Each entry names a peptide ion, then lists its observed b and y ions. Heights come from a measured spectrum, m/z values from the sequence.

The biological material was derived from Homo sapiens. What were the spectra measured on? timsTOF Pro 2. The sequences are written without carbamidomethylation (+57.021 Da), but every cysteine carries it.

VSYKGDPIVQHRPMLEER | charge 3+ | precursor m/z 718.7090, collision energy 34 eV
<304.162, 50> (y_2)
<430.729, 21> (b_8²⁺)
<478.266, 23> (b_4)
<535.287, 45> (b_5)
<598.304, 9> (y_9²⁺)
<650.314, 28> (b_6)
<704.380, 40> (y_11²⁺)
<752.906, 55> (y_12²⁺)
<774.381, 37> (y_6)
<810.420, 20> (y_13²⁺)
<838.930, 100> (y_14²⁺)
<861.461, 21> (b_15²⁺)
<902.978, 72> (y_15²⁺)
<925.983, 28> (b_16²⁺)
<984.510, 63> (y_16²⁺)
<1028.026, 36> (y_17²⁺)

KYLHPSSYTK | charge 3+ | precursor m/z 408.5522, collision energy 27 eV
<248.160, 42> (y_2)
<405.250, 59> (b_3)
<410.203, 28> (y_7²⁺)
<411.224, 62> (y_3)
<498.256, 21> (y_4)
<539.272, 33> (b_9²⁺)
<542.309, 100> (b_4)
<548.277, 30> (y_9²⁺)
<585.288, 73> (y_5)
<682.341, 36> (y_6)
<813.425, 7> (b_7)

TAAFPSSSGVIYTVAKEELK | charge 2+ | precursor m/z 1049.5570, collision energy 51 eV
<173.092, 57> (b_2)
<244.129, 100> (b_3)
<389.239, 11> (y_3)
<391.198, 22> (b_4)
<488.250, 12> (b_5)
<518.282, 74> (y_4)
<646.377, 35> (y_5)
<662.314, 30> (b_7)
<717.414, 48> (y_6)
<816.483, 12> (y_7)
<905.436, 60> (b_10)
<917.530, 56> (y_8)
<1018.520, 45> (b_11)
<1080.594, 55> (y_9)
<1181.584, 14> (b_12)
<1193.678, 26> (y_10)
<1292.746, 42> (y_11)
<1349.767, 12> (y_12)
<1436.800, 27> (y_13)
<1523.832, 12> (y_14)
<1610.864, 31> (y_15)

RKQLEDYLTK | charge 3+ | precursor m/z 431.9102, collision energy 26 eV
<248.160, 42> (y_2)
<285.203, 53> (b_2)
<328.198, 35> (b_5²⁺)
<361.245, 21> (y_3)
<385.711, 45> (b_6²⁺)
<413.262, 30> (b_3)
<467.243, 69> (b_7²⁺)
<524.308, 96> (y_4)
<526.346, 25> (b_4)
<639.335, 100> (y_5)
<655.389, 22> (b_5)
<768.377, 58> (y_6)
<770.416, 19> (b_6)
<933.479, 9> (b_7)
<1046.563, 24> (b_8)